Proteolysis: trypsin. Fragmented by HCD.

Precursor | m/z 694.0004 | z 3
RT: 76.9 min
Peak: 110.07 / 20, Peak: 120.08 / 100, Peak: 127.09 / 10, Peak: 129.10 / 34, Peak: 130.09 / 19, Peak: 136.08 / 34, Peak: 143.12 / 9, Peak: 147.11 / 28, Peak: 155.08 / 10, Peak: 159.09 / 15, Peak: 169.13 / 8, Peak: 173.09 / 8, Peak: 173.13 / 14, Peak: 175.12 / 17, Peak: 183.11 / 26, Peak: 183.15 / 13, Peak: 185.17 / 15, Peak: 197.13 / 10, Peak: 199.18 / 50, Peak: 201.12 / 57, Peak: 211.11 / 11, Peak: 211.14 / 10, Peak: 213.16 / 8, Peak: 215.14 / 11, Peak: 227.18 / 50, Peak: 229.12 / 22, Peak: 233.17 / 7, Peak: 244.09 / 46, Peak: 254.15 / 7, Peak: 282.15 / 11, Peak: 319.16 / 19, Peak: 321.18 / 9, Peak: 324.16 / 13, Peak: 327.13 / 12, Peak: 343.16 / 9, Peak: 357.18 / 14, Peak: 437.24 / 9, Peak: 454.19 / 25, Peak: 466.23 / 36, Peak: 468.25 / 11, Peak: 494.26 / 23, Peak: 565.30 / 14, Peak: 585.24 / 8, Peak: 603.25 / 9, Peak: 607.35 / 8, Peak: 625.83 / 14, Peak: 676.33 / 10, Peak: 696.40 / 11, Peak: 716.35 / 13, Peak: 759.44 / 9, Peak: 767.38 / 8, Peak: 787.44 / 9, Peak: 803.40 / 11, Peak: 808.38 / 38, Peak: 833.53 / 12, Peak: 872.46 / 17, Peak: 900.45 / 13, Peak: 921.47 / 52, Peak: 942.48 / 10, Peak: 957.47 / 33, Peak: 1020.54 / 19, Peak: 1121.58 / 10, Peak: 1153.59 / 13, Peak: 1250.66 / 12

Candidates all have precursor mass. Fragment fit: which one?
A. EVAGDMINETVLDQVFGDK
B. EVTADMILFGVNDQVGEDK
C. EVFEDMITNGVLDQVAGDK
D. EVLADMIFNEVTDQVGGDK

Pick A, EVAGDMINETVLDQVFGDK. Counting the matched b and y ions gives 11 for A, 2 for B, 3 for C and 3 for D.

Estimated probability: 0.98
Peak annotations: y1 (147.11); y3 (319.16); y4 (466.23); y5 (565.30); y7 (808.38); y8 (921.47); y9 (1020.54); y10 (1121.58); b2 (229.12); b4 (357.18); b6 (603.25); y1-H2O (129.10); y1-NH3 (130.09); y6-NH3 (676.33); b2-H2O (211.11); b3-H2O (282.15); b5-H2O (454.19); b6-H2O (585.24); a2 (201.12); int. VL-CO (185.17); int. VL (213.16); int. NE (244.09); int. DQV (343.16); imm. F (120.08)